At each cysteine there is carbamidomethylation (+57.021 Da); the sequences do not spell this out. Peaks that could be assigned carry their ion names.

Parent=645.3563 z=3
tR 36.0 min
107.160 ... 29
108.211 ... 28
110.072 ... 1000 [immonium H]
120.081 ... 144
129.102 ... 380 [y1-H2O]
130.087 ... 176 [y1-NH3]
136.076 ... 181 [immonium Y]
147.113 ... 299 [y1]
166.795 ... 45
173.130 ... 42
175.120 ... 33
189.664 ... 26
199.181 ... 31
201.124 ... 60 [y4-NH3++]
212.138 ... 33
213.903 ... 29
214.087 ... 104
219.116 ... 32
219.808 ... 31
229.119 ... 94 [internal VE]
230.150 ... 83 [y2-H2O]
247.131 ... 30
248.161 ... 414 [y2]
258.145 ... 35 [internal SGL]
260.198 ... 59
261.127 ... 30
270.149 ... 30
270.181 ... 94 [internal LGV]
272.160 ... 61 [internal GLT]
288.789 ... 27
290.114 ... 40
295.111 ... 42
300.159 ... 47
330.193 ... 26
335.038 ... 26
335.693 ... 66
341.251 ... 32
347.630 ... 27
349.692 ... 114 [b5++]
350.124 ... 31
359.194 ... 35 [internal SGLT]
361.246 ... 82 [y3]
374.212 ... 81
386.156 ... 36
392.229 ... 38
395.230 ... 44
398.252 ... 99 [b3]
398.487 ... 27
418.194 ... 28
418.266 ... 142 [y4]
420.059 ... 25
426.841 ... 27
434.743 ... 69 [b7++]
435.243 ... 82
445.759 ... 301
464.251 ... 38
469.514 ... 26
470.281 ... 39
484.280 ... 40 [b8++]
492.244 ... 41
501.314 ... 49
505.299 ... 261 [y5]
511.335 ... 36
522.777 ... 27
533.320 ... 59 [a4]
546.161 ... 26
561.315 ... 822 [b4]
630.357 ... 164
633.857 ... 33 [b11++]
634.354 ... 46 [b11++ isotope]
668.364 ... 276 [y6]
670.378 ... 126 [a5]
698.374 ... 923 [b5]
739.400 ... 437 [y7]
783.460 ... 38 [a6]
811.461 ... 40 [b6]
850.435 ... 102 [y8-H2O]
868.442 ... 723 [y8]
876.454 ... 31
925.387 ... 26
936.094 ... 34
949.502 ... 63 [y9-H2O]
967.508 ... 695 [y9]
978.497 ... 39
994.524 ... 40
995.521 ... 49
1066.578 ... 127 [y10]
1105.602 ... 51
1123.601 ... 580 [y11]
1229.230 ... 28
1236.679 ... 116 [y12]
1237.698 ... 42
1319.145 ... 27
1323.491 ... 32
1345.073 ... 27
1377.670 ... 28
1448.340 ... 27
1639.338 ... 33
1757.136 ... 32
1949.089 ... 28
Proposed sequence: RQLYHLGVVEAYSGLTK (0.99)
Modifications: none | Chemical formula: C88H140N24O25 | Theoretical neutral mass: 1933.0421 Da | Precursor mass error: +2.5 ppm | Intensity explained: 76% | Bond coverage: 14 of 16 | From protein: ATP-dependent RNA helicase A (DHX9, Q08211) | Protein positions: 248-264 | Organism: Homo sapiens | Measured neutral mass: 1933.047 Da | Order taken from the database: R1-L3

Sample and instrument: Species sampled: Homo sapiens. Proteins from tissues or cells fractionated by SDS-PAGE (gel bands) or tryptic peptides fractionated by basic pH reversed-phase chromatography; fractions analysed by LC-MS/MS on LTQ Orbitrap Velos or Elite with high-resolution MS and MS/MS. The sample: clinical group: histologically normal; time: adult; material: B cells; extract: basic reversed-phase peptide fractionation; method: basic reversed-phase fractionation, LTQ Orbitrap Velos; fraction: 06. Method used for fragmentation: HCD.